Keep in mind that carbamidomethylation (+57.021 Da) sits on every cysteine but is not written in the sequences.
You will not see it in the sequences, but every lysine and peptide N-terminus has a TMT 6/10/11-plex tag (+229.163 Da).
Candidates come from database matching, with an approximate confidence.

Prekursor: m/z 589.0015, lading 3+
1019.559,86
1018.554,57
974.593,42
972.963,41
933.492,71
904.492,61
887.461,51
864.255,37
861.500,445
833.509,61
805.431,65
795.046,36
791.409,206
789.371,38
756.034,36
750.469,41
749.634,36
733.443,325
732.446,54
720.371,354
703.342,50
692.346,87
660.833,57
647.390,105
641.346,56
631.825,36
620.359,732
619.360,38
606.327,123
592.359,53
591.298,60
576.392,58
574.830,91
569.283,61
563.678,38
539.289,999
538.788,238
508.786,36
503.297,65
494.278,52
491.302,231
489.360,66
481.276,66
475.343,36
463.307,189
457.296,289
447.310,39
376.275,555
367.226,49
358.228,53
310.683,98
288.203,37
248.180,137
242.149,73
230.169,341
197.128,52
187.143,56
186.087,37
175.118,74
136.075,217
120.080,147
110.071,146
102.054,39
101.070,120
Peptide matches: {"QVYIQLANDDK": "99%"}
Modifications: only the fixed ones
Chemical formula: C73[13C]8H131N17[15N]2O24
Share of listed intensity explained: 53%
Cleavages seen: 10 of 10
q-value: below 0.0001
Protein: Transcription factor A, mitochondrial (TFAM, A0ABI7ZCS7)
Protein positions: 239-249
Species: Felis catus
Neutral mass: 1763.983 Da
Assignments:
b3: 620.359
y1: 376.275
b5: 861.500
y4: 720.371
cleaved tag: 230.169
b4: 733.443
b2: 457.296
y2: 491.302
immonium Y: 136.075
y5: 791.409
y3: 606.327
immonium Q: 101.070
internal IQ: 242.149
a5: 833.509
y6: 904.492
a3: 592.359
b1: 358.228
y6-NH3: 887.461
y4-NH3: 703.342
b6: 974.593
internal AN: 186.087

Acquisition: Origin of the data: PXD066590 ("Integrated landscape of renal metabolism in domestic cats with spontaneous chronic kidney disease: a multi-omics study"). Organism(s): Felis catus. Recorded for this sample: material: kidney cortex. The protease used was trypsin. Tandem mass spectra were obtained on Orbitrap Fusion Lumos.